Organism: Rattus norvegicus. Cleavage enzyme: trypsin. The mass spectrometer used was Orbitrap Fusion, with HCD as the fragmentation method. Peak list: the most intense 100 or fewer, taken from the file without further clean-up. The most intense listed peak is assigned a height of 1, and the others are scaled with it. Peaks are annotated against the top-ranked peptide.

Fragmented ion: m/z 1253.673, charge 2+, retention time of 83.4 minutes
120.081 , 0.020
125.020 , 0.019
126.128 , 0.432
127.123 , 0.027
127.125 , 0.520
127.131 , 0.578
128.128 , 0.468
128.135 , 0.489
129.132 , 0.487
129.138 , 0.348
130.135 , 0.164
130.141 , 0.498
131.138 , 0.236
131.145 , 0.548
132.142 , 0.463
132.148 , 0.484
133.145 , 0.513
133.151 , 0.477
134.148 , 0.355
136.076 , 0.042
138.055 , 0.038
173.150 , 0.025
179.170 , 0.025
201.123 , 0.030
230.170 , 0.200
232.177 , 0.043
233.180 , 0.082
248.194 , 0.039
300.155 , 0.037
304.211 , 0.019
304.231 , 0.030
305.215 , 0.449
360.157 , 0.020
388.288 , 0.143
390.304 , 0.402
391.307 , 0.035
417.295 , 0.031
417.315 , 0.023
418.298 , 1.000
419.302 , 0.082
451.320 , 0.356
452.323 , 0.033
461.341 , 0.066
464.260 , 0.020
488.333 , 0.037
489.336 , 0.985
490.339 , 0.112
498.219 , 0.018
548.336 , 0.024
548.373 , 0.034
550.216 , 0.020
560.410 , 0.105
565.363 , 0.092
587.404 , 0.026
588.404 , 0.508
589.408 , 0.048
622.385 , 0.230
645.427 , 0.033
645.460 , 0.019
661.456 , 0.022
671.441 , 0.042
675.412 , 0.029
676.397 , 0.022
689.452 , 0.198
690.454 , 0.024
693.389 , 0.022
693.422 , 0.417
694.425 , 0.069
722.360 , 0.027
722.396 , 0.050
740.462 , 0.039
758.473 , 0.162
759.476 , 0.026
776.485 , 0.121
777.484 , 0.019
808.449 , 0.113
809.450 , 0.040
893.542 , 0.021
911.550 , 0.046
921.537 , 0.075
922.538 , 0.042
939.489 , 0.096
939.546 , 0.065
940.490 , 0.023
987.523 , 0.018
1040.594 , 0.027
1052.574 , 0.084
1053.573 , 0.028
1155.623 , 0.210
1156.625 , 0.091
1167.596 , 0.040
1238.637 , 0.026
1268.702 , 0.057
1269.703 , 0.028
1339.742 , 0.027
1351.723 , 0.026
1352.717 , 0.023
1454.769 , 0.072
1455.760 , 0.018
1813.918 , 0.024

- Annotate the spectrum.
  126.13  reporter ion
127.12  reporter ion
127.13  reporter ion
127.13  reporter ion
128.13  reporter ion
128.14  reporter ion
129.13  reporter ion
129.14  reporter ion
130.14  reporter ion
130.14  reporter ion
131.14  reporter ion
131.15  reporter ion
132.14  reporter ion
132.15  reporter ion
133.15  reporter ion
133.15  reporter ion
134.15  reporter ion
136.08  Imm-Y
201.12  internal-VT
300.16  internal-DIA
305.22  intact tag
360.16  internal-DLM
390.30  a1
391.31  a1 iso1
418.30  b1
419.30  b1 iso1
451.32  y1
452.32  y1 iso1
461.34  a2
489.34  b2
490.34  b2 iso1
548.34  y2-NH3
560.41  a3
565.36  y2
588.40  b3
589.41  b3 iso1
622.39  y3
661.46  a4
671.44  b4-H2O
675.41  y4-H2O
676.40  y4-NH3
689.45  b4
690.45  b4 iso1
693.42  y4
694.43  y4 iso1
758.47  b5-H2O
759.48  b5-H2O iso1
776.49  b5
777.48  b5 iso1
808.45  y5
809.45  y5 iso1
911.55  a6
921.54  b6-H2O
922.54  b6-H2O iso1
939.49  y6
939.55  b6
940.49  y6 iso1
1040.59  b7
1052.57  y7
1053.57  y7 iso1
1155.62  b8
1156.63  b8 iso1
1167.60  y8
1238.64  y9
1268.70  b9
1269.70  b9 iso1
1339.74  b10
1351.72  y10
1352.72  y10 iso1
1454.77  b11
1455.76  b11 iso1
1813.92  b14

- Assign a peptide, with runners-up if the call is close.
  #1 [+304.2071]-LAVTSYTDIADLMDAGNK[+304.2071]: 99%

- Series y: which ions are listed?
  y1, y2, y3, y4, y5, y6, y7, y8, y9 and y10.

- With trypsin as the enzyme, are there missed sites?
  No, none.

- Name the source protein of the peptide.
  Kinesin-like protein KIF1B (Kif1b, O88658), residues 184 to 201 (not unique: other genes encoding it, 1).